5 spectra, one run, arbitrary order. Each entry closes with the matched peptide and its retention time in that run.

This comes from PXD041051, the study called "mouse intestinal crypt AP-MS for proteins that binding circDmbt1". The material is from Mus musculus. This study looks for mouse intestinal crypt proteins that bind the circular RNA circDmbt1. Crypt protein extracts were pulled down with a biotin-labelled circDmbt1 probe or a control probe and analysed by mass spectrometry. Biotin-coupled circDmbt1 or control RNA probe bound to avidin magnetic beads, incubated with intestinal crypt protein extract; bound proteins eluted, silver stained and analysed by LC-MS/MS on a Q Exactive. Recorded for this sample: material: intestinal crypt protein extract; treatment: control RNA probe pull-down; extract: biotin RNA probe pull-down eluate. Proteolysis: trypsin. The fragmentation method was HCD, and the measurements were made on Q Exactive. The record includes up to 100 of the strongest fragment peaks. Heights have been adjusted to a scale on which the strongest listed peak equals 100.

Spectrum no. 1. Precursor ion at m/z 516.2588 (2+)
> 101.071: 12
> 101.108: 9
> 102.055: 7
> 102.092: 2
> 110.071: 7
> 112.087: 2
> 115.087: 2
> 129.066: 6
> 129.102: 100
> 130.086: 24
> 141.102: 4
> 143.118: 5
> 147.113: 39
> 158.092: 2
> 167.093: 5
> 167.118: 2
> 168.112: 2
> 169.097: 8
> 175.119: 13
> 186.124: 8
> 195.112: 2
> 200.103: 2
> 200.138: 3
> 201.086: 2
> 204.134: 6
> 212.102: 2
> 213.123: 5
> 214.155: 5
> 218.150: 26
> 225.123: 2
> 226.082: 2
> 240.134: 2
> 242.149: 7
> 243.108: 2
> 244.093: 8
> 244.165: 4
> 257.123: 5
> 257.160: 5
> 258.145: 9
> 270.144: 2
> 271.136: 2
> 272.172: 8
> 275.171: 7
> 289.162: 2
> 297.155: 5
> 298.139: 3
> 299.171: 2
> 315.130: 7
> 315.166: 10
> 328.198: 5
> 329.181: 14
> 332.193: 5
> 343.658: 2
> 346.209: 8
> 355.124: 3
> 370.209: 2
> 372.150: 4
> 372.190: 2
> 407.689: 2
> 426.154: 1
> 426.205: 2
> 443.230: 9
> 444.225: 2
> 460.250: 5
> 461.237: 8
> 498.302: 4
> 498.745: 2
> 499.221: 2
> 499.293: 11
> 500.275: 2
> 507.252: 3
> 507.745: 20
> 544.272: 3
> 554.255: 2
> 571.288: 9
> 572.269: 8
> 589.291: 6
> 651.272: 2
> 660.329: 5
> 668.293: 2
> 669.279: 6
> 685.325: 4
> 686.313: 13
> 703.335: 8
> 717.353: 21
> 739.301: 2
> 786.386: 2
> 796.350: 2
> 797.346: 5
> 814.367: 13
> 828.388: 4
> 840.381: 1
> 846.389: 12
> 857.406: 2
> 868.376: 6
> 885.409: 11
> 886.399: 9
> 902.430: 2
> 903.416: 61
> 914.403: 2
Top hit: KGEGAQN(+0.98)QAK (0.98)
Annotated peaks:
- 147.113: y(1)
- 218.150: y(2)
- 346.209: y(3)
- 461.237: y(4)
- 589.291: y(5)
- 660.329: y(6)
- 717.353: y(7)
- 846.389: y(8)
- 903.416: y(9)
- 186.124: b(2)
- 315.166: b(3)
- 372.190: b(4)
- 443.230: b(5)
- 571.288: b(6)
- 686.313: b(7)
- 343.658: b(7)++
- 814.367: b(8)
- 407.689: b(8)++
- 885.409: b(9)
- 129.102: y(1)-H2O
- 130.086: y(1)-NH3
- 200.138: y(2)-H2O
- 328.198: y(3)-H2O
- 329.181: y(3)-NH3
- 572.269: y(5)-NH3
- 828.388: y(8)-H2O
- 886.399: y(9)-NH3
- 168.112: b(2)-H2O
- 169.097: b(2)-NH3
- 297.155: b(3)-H2O
- 298.139: b(3)-NH3
- 554.255: b(6)-NH3
- 668.293: b(7)-H2O
- 669.279: b(7)-NH3
- 796.350: b(8)-H2O
- 797.346: b(8)-NH3
- 868.376: b(9)-NH3
- 101.108: a(1)
- 857.406: a(9)
- 507.252: precursor-H2O++
- 507.745: precursor-NH3++
- 129.066: internal-GA
- 200.103: internal-AQ
- 244.093: internal-QN(+0.98)
- 257.123: internal-GAQ
- 315.130: internal-AQN(+0.98)
- 372.150: internal-QN(+0.98)Q
- 101.071: immonium Q
- 102.055: immonium E
Eluted at 4.6 min

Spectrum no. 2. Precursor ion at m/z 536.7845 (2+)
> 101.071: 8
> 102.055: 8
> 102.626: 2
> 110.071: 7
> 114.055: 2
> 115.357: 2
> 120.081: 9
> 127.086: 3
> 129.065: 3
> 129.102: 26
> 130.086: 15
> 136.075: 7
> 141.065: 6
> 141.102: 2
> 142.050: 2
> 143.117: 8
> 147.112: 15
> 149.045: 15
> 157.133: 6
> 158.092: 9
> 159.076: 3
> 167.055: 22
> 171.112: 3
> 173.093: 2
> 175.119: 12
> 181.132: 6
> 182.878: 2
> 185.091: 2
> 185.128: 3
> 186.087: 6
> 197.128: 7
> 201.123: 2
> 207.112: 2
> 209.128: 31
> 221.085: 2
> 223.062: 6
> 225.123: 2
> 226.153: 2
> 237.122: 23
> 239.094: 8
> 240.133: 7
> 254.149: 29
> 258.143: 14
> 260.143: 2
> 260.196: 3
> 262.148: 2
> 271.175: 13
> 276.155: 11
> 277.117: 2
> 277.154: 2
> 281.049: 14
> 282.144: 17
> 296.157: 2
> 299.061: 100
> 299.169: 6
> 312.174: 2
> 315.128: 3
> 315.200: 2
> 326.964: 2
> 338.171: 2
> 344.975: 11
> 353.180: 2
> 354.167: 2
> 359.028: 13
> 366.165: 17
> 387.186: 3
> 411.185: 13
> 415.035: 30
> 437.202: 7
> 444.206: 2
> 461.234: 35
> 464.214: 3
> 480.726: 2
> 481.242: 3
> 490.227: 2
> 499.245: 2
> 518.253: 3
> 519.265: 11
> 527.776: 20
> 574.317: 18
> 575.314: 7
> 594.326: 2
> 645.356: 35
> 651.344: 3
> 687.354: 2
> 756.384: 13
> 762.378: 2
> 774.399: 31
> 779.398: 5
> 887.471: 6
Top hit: (+57.02)-QLEALGQEK (0.85)
Annotated peaks:
- 147.112: y(1)
- 276.155: y(2)
- 461.234: y(4)
- 574.317: y(5)
- 645.356: y(6)
- 774.399: y(7)
- 887.471: y(8)
- 186.087: b(1)
- 299.169: b(2)
- 499.245: b(4)
- 129.102: y(1)-H2O
- 130.086: y(1)-NH3
- 258.143: y(2)-H2O
- 387.186: y(3)-NH3
- 444.206: y(4)-NH3
- 756.384: y(7)-H2O
- 282.144: b(2)-NH3
- 411.185: b(3)-NH3
- 481.242: b(4)-H2O
- 594.326: b(5)-H2O
- 651.344: b(6)-H2O
- 779.398: b(7)-H2O
- 158.092: a(1)
- 271.175: a(2)
- 527.776: precursor-H2O++
- 315.128: internal-GQE
- 101.071: immonium Q
- 102.055: immonium E
Eluted at 25.8 min

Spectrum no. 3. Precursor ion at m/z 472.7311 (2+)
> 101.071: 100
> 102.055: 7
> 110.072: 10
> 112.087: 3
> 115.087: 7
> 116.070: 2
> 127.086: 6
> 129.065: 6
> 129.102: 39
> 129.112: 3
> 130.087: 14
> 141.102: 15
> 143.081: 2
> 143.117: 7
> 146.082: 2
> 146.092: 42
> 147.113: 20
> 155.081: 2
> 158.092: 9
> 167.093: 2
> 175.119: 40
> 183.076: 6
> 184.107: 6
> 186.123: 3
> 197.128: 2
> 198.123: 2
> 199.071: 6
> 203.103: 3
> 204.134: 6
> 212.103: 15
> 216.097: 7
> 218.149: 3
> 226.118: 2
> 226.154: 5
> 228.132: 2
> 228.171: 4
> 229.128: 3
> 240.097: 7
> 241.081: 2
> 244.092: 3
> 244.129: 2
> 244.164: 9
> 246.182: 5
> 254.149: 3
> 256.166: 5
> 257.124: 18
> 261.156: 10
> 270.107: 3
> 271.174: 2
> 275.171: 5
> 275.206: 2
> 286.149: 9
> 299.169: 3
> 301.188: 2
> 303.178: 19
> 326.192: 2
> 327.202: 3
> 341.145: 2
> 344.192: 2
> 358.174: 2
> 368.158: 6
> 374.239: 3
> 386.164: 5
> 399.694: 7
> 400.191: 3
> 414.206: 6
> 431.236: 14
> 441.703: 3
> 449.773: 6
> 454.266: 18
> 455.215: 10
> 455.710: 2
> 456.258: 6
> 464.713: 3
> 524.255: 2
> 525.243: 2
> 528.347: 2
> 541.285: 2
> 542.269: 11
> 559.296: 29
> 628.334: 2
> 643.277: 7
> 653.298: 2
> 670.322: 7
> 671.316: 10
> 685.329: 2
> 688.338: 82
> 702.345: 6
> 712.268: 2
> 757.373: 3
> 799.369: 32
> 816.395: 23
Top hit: (+57.02)-AQEQQQR (0.85)
Annotated peaks:
- 175.119: y(1)
- 303.178: y(2)
- 431.236: y(3)
- 559.296: y(4)
- 688.338: y(5)
- 816.395: y(6)
- 129.065: b(1)
- 257.124: b(2)
- 386.164: b(3)
- 158.092: y(1)-NH3
- 286.149: y(2)-NH3
- 414.206: y(3)-NH3
- 541.285: y(4)-H2O
- 542.269: y(4)-NH3
- 670.322: y(5)-H2O
- 671.316: y(5)-NH3
- 799.369: y(6)-NH3
- 399.694: y(6)-H2O++
- 400.191: y(6)-NH3++
- 240.097: b(2)-NH3
- 368.158: b(3)-H2O
- 101.071: a(1)
- 229.128: a(2)
- 358.174: a(3)
- 102.055: immonium E
- 112.087: immonium R-NH3
- 129.112: immonium R
Eluted at 4.6 min

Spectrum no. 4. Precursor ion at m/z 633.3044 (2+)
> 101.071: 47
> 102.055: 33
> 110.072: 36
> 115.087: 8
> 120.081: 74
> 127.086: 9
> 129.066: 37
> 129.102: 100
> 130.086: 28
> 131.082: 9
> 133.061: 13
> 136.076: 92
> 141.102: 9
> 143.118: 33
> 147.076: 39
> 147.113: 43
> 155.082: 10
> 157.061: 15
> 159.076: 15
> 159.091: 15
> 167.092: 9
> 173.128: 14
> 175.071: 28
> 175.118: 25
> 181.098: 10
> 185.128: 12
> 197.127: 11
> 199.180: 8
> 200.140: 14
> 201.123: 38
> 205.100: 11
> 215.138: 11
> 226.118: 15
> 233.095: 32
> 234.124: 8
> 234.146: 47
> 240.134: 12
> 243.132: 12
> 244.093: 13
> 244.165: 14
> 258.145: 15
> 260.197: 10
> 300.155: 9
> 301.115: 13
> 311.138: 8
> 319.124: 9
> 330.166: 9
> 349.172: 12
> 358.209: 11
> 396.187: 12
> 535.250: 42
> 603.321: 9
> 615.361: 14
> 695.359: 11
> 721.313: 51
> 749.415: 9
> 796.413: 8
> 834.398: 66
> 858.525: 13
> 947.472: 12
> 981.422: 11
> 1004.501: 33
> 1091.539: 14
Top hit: SSSGLLE(+57.02)WDSK (0.90)
Annotated peaks:
- 147.113: y(1)
- 234.146: y(2)
- 349.172: y(3)
- 535.250: y(4)
- 721.313: y(5)
- 834.398: y(6)
- 1004.501: y(8)
- 1091.539: y(9)
- 175.071: b(2)
- 319.124: b(4)
- 129.102: y(1)-H2O
- 130.086: y(1)-NH3
- 157.061: b(2)-H2O
- 244.093: b(3)-H2O
- 301.115: b(4)-H2O
- 147.076: a(2)
- 240.134: internal-SGL-H2O
- 258.145: internal-SGL
- 159.091: immonium W
Eluted at 48.2 min

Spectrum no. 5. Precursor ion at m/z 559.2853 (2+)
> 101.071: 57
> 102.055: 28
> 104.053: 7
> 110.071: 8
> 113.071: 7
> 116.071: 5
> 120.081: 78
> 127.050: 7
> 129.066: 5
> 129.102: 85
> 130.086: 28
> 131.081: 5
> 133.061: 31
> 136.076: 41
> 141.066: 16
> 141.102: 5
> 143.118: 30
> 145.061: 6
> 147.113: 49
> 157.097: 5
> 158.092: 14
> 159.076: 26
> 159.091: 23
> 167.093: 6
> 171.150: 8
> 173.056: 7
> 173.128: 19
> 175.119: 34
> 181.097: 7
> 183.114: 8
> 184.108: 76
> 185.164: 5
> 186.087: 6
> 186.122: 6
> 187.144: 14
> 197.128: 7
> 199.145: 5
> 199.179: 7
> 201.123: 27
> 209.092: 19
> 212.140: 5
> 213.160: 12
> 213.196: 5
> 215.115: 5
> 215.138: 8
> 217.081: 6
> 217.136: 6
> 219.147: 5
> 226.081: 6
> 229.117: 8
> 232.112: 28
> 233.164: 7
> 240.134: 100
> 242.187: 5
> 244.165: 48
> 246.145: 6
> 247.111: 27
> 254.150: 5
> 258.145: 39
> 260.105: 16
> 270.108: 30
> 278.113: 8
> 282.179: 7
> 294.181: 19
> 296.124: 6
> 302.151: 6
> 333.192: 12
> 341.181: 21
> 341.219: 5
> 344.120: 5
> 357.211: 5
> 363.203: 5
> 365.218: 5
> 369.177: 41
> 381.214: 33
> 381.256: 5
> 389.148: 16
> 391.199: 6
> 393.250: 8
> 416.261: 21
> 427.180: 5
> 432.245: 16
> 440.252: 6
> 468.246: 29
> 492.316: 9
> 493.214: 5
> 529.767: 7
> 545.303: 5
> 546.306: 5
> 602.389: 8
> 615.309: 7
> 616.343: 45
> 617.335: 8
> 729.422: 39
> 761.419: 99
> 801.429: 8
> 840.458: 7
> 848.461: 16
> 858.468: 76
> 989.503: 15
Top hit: (+57.02)-AMEIAEALGR (0.85)
Annotated peaks:
- 175.119: y(1)
- 416.261: y(4)
- 545.303: y(5)
- 616.343: y(6)
- 729.422: y(7)
- 365.218: y(7)++
- 858.468: y(8)
- 989.503: y(9)
- 129.066: b(1)
- 260.105: b(2)
- 389.148: b(3)
- 158.092: y(1)-NH3
- 215.115: y(2)-NH3
- 840.458: y(8)-H2O
- 101.071: a(1)
- 232.112: a(2)
- 102.055: immonium E
- 104.053: immonium M
Eluted at 47.2 min